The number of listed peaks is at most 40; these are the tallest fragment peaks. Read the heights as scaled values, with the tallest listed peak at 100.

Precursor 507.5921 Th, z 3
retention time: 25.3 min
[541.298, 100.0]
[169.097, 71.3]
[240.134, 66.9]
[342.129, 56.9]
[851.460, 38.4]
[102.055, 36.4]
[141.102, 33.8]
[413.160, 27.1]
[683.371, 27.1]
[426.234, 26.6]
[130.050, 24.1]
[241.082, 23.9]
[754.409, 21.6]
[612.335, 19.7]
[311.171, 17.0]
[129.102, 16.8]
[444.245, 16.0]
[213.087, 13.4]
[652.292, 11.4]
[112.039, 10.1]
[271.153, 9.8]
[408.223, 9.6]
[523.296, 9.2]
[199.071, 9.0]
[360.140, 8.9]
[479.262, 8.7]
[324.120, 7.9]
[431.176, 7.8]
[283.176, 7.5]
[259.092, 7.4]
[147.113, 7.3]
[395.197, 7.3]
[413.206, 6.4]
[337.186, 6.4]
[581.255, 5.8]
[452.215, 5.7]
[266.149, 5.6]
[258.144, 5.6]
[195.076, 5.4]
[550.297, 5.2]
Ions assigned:
- 147.113: y1
- 444.245: y4
- 541.298: y5
- 271.153: y5^2+
- 612.335: y6
- 683.371: y7
- 754.409: y8
- 851.460: y9
- 426.234: y9^2+
- 130.050: b1
- 259.092: b2
- 360.140: b3
- 431.176: b4
- 129.102: y1-H2O
- 258.144: y2-H2O
- 241.082: b2-H2O
- 342.129: b3-H2O
- 581.255: b6-H2O
- 652.292: b7-H2O
- 102.055: a1
- 141.102: int(AP-CO)
- 169.097: int(AP)
- 240.134: int(APA)
- 266.149: int(APP)
- 311.171: int(APAA)
- 337.186: int(PAAP)
- 408.223: int(PAAPA)
- 479.262: int(PAAPAA)
Call: [Acetyl]-SETAPAAPAAAPPAEK, 99%
PTMs: acetylation on the N-terminus
Molecular formula: C66H105N17O24
Theoretical neutral mass: 1519.7518 Da
Precursor mass error: +1.7 ppm
Explained intensity: 86%
From protein: Histone H1.2 (H1-2, P16403)
Location: 2-17
Organism: Homo sapiens
Measured neutral mass: 1519.754 Da
Order not shown by the fragments: P5-A7, P13-E15

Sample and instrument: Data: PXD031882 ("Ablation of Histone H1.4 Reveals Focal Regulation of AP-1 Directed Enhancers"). The sample comes from Homo sapiens. Experimental condition: material: cells; extract: acid-soluble proteins (perchloric acid); strain: UL3 (osteosarcoma); genotype: wild type (parental). Proteins were subjected to digestion with trypsin. Instrument = Q Exactive; fragmentation = HCD.